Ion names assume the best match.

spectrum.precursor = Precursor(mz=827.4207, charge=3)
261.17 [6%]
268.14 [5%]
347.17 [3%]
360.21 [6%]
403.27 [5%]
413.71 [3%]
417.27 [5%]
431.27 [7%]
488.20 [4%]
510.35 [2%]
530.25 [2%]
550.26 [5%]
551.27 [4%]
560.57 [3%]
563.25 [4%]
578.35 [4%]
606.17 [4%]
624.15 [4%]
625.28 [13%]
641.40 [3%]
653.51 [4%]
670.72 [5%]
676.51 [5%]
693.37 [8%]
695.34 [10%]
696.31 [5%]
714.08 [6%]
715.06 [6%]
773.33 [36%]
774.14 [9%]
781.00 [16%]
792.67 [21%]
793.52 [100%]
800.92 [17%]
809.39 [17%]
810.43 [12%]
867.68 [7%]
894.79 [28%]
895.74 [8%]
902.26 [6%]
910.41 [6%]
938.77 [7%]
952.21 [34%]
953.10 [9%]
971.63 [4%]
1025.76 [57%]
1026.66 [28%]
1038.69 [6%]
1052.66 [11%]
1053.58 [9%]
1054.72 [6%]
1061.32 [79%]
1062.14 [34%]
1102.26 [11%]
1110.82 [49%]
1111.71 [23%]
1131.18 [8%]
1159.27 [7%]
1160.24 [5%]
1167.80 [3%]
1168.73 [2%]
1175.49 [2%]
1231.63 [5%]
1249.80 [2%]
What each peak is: y3 +SLK (347.17), y6 +AYN (695.34), y9 +ETL (1038.69), y13 2+ (781.00), y15 2+ +NI (894.79), y16 2+ +D (952.21), y17 2+ +F (1025.76), y18 2+ +A (1061.32), y19 2+ +V (1110.82), y20 3+ +P (773.33), b2 +YP (261.17), b3 +V (360.21), b4 +A (431.27), b5 +F (578.35), b6 +D (693.37), b20 2+ (1167.80), b19-H2O 2+ or y19-NH3 2+ (1102.26), y6 iso1 (696.31)
Ranking:
- YPVAFDNINTH(cam)IETLAYNSLK (confidence 0.55)
- YPVAFDNINTHIE(cam)TLAYNSLK (confidence 0.05)
Measured neutral mass: 2479.240 Da

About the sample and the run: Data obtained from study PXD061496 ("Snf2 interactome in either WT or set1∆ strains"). The sample was obtained from Saccharomyces cerevisiae. Experimental condition: material: Snf2-GFP affinity purification; extract: GFP nanobody pull-down, in-gel trypsin digest. The digestion used trypsin. The instrument in this experiment was Orbitrap Fusion. Low-resolution MS/MS; allow 0.5 m/z on fragment masses.